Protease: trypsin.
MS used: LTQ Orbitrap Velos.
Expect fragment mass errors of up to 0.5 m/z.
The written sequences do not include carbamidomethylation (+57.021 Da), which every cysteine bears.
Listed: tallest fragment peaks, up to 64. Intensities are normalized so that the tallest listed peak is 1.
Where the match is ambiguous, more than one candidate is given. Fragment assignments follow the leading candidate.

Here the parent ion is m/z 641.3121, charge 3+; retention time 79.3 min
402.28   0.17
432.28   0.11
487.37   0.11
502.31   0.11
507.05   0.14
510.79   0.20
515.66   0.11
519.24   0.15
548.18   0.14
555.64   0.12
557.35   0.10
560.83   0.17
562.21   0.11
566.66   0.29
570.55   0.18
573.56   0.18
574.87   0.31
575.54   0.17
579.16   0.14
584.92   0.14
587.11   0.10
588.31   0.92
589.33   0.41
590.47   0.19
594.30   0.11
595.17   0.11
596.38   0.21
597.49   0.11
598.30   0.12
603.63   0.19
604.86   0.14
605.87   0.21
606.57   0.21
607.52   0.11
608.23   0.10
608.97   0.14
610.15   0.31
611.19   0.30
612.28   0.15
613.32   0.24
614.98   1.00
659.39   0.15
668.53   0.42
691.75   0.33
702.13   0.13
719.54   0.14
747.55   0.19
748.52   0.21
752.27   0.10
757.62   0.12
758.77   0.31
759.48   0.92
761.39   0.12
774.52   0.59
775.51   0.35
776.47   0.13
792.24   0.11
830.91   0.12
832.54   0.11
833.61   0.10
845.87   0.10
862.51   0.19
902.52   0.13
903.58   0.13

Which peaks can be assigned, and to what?
  588.31 y4
  774.52 y5
  589.33 y4 13C
  775.51 y5 13C
  574.87 b9++
  510.79 b8++
  402.28 y3
  902.52 y6

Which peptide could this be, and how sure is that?
IKEDEYNQQWWNLR (99%)

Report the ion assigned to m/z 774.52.
m/z 774.52 is y5: the last 5 residues (WWNLR), charge 1+.

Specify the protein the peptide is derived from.
Angiotensin-converting enzyme (ACE, Q10751), residues 1067 to 1080.

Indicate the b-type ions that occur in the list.
b8 and b9.

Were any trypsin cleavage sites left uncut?
The number of missed sites is 1: after K2.